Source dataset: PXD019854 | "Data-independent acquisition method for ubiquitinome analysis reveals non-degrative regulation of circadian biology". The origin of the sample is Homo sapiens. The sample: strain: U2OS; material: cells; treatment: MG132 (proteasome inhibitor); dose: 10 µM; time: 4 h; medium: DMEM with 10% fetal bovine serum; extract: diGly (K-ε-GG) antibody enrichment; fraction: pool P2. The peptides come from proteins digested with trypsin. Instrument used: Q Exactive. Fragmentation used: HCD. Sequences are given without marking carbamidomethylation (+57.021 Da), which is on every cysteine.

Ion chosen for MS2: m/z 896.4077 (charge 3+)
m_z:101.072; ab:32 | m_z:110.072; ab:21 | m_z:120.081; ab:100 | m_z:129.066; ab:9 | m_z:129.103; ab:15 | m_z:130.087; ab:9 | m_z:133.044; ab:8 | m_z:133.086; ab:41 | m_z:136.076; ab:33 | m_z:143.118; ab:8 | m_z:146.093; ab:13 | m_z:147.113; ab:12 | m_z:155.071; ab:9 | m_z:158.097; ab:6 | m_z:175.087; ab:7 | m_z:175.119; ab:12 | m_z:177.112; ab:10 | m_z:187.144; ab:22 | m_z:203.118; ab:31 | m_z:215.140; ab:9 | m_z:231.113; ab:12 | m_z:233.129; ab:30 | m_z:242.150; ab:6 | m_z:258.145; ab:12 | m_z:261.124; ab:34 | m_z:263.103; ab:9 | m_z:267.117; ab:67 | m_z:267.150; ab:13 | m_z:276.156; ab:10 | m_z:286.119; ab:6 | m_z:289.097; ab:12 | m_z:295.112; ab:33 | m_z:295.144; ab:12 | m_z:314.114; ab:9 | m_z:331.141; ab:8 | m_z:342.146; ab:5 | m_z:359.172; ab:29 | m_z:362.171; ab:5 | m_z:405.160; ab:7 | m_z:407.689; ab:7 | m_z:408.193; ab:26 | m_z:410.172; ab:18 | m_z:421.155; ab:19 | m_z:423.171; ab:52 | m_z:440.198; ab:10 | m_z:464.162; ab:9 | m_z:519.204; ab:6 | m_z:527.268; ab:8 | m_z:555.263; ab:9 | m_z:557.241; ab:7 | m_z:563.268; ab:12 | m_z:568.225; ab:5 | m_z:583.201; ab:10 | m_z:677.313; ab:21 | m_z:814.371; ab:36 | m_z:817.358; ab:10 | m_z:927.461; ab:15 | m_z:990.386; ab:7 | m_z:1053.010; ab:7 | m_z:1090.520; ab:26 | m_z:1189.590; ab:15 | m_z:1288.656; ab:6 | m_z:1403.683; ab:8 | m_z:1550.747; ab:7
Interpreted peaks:
mz,ion
147.113,y1 +K
276.156,y2 +E
563.268,y5 +GTE
677.313,y6 +N
814.371,y7 +H
407.689,y7^2
927.461,y8 +I
1090.520,y9 +Y
1189.590,y10 +V
1288.656,y11 +V
1403.683,y12 +D
1550.747,y13 +F
1053.010,y17^2
295.112,b2 +M(+15.99)F
423.171,b3 +Q
583.201,b4 +C
990.386,b7 +PYF
129.103,y1-H2O
130.087,y1-NH3
258.145,y2-H2O
231.113,b2-CH4SO
359.172,b3-CH4SO
405.160,b3-H2O
519.204,b4-CH4SO
267.117,a2
233.129,internal PY-CO
261.124,internal PY
263.103,internal FD
267.150,internal FF-CO
289.097,internal QC
295.144,internal FF
362.171,internal FDV
408.193,internal PYF
410.172,internal FFD
421.155,internal CPY
555.263,internal PYFF
557.241,internal FFFD
568.225,internal CPYF
817.358,internal PYFFFD
101.072,Q immonium
110.072,H immonium
120.081,F immonium
133.044,C(cam) immonium
136.076,Y immonium
Possible sequences: {"M(+15.99)FQCPYFFFDVVYIHNGTEEK": "very strong"}
PTMs: oxidation on M1; Formula: C126H171N27O35S2; Bonds covered: 15 of 20; From protein: BRISC and BRCA1-A complex member 1 (BABAM1, Q9NWV8); Protein's organism: Homo sapiens; Measured neutral mass: 2686.201 Da; Residues the ladder does not order: M1-F2, P5-F7, G17-E19